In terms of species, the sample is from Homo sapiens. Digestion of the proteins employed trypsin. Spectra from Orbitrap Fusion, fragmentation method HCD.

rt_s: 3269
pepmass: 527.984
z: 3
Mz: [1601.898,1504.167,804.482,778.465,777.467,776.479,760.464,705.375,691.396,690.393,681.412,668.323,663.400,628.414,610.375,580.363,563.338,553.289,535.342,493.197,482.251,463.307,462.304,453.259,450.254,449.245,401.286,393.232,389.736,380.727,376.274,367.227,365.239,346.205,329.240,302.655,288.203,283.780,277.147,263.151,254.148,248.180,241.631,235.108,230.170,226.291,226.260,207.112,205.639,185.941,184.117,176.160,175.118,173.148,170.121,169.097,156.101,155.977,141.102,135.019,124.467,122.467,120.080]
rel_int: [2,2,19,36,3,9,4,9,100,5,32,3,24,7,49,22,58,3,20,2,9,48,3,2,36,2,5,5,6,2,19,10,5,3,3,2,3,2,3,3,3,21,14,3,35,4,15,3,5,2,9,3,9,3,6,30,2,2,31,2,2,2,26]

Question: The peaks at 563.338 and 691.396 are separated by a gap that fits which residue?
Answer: Peak-to-peak difference 128.058; matches glutamine (Q), residue mass 128.059.

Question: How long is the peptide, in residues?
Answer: The peptide has 10 residues.

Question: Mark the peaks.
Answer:
| m/z | ion |
|---|---|
| 376.27 | y1+ +K[+229.1629] |
| 463.31 | y2+ +S |
| 610.38 | y3+ +F |
| 681.41 | y4+ +A |
| 778.47 | y5+ +P |
| 389.74 | y5++ |
| 393.23 | b1+ +[+229.1629]-Y |
| 450.25 | b2+ +G |
| 563.34 | b3+ +L |
| 691.40 | b4+ +Q |
| 804.48 | b5+ +L |
| 663.40 | y4-H2O+ |
| 380.73 | y5-H2O++ |
| 365.24 | a1+ |
| 535.34 | a3+ |
| 141.10 | internal PA-CO |
| 169.10 | internal PA |
| 207.11 | internal FS-CO |
| 235.11 | internal FS |
| 120.08 | imm(F) |
| 230.17 | tag ion |

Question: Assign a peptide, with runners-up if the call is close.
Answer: {"[+229.1629]-YGLQLPAFSK[+229.1629]": "firm, 99%"}